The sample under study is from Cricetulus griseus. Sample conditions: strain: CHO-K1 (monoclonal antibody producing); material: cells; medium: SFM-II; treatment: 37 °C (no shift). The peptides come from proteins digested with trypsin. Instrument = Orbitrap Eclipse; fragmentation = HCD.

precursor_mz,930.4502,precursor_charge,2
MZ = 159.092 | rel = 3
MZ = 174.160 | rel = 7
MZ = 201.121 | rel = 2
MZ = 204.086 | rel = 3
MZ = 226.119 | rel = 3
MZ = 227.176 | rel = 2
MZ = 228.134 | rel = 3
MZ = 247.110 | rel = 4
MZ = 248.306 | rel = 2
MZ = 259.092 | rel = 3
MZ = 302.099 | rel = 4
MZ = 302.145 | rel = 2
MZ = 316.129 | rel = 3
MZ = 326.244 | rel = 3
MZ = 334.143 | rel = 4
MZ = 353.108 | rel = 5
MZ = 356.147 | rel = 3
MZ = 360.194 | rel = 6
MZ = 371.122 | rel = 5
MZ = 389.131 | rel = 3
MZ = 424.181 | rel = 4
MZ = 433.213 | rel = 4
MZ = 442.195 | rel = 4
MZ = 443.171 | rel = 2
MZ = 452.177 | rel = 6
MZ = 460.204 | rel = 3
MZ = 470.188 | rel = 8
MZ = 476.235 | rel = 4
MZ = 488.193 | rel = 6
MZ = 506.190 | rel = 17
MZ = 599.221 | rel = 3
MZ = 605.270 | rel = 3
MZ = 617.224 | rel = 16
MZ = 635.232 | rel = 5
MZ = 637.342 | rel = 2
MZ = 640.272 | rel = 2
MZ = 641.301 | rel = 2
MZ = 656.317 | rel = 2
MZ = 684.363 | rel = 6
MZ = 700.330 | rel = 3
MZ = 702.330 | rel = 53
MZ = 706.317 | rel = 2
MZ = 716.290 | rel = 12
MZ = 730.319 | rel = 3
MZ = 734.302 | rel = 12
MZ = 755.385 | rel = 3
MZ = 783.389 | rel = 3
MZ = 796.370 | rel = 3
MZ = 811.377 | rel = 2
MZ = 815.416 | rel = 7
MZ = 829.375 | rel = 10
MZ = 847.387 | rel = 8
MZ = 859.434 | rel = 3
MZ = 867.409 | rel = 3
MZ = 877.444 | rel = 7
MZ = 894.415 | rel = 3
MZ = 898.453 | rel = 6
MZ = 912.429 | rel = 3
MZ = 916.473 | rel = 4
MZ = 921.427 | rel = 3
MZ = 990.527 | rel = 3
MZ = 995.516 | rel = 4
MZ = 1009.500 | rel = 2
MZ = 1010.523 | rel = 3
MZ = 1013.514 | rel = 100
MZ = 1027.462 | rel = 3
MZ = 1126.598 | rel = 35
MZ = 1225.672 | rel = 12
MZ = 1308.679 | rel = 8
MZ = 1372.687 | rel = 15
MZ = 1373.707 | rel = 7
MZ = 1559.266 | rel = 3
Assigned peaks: 1013.514 = y9, 702.330 = y6, 1126.598 = y10, 617.224 = b6-H2O, 1372.687 = y12, 1225.672 = y11, 716.290 = b7-H2O, 734.302 = b7, 829.375 = b8-H2O, 470.188 = b5-H2O, 847.387 = b8, 815.416 = y7, 898.453 = y8-H2O, 488.193 = b5, 360.194 = int M[+15.9949]VL, 371.122 = b4-H2O, 635.232 = b6, 476.235 = y4, 302.099 = b3, 247.110 = int VM[+15.9949], 433.213 = int SVM[+15.9949]V, 334.143 = int SVM[+15.9949], 995.516 = y9-H2O, 916.473 = y8, 783.389 = b8-CH4SO, 259.092 = int EE, 605.270 = y5, 460.204 = a5, 356.147 = int PEE, 389.131 = b4, 201.121 = y2-NH3
Top candidate: EGDSVM[+15.9949]VLPTIPEEEAK, near certain
Modified residues: oxidation on M6
Elemental formula: C79H130N18O31S
Monoisotopic mass: 1858.8870 Da
Error: -0.6 ppm
Bond coverage: 11 of 16
Neutral mass: 1858.886 Da